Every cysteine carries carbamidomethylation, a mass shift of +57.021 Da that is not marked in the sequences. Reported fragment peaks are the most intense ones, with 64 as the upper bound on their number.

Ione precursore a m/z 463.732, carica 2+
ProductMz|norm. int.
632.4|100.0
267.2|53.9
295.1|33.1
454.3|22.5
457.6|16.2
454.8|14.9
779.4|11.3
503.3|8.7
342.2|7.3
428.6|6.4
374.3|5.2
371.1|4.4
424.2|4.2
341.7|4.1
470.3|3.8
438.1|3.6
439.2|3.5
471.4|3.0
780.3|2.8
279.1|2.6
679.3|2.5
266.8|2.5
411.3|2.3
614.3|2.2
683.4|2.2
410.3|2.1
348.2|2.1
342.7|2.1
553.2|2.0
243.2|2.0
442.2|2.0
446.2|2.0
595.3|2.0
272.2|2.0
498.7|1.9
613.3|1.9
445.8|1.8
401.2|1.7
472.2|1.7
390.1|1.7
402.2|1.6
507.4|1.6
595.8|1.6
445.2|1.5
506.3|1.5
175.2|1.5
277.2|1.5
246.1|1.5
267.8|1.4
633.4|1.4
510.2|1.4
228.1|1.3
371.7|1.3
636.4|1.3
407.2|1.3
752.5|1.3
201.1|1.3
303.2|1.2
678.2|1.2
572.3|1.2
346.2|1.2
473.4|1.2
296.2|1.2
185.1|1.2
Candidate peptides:
1. FFEEAGVK	99%
Modified residues: none; Elemental formula: C44H63N9O13; Intensity explained: 62%; Bond coverage: 5 of 7; Source protein: NADP-dependent oxidoreductase domain-containing protein (AB1Y20_019149, A0AB34JUY5); Location: 218-225; Protein's organism: Prymnesium parvum
Peak identities: a2 at 267.2; b2 at 295.1; y4 at 374.3; b3 at 424.2; p-H2O(2+) at 454.8; y5 at 503.3; b4 at 553.2; y6-H2O at 614.3; y6 at 632.4; y6 isotope at 633.4; y7 at 779.4; b7 at 780.3

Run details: Species: Prymnesium parvum. Protein digestion was performed with trypsin. Spectra were recorded on Orbitrap Fusion using CID fragmentation. The fragment scans are low resolution (about ±0.5 m/z).